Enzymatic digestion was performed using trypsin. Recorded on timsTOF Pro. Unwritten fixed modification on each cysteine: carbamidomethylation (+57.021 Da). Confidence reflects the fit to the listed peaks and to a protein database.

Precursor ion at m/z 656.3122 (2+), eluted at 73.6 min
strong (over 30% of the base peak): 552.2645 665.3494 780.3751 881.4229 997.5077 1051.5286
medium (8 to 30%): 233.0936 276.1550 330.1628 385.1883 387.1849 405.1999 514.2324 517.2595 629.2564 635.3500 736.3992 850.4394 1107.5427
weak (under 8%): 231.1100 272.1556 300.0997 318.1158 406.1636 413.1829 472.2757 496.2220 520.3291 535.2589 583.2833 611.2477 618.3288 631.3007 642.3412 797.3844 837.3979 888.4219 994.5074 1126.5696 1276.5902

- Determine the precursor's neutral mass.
  In daltons, 1310.610, from (m/z − 1.00728) × 2.

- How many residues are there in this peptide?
  Number of residues: 11.

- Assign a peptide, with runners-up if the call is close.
  EMGLTDLFEEK
Conf.: 0.99

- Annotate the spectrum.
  [(233.0936, "a2"), (276.1550, "y2"), (300.0997, "b3-H2O"), (330.1628, "internal-LTD"), (387.1849, "y3-H2O"), (405.1999, "y3"), (406.1636, "internal-FEE"), (413.1829, "b4-H2O"), (514.2324, "b5-H2O"), (517.2595, "y9-H2O^2"), (552.2645, "y4"), (629.2564, "b6-H2O"), (665.3494, "y5"), (780.3751, "y6"), (881.4229, "y7"), (994.5074, "y8"), (1051.5286, "y9")]
Probable co-eluting peptide: WQFNTDVVFR (2+, m/z 656.32): y5 635.3500, y6 736.3992, y7 850.4394, y8 997.5077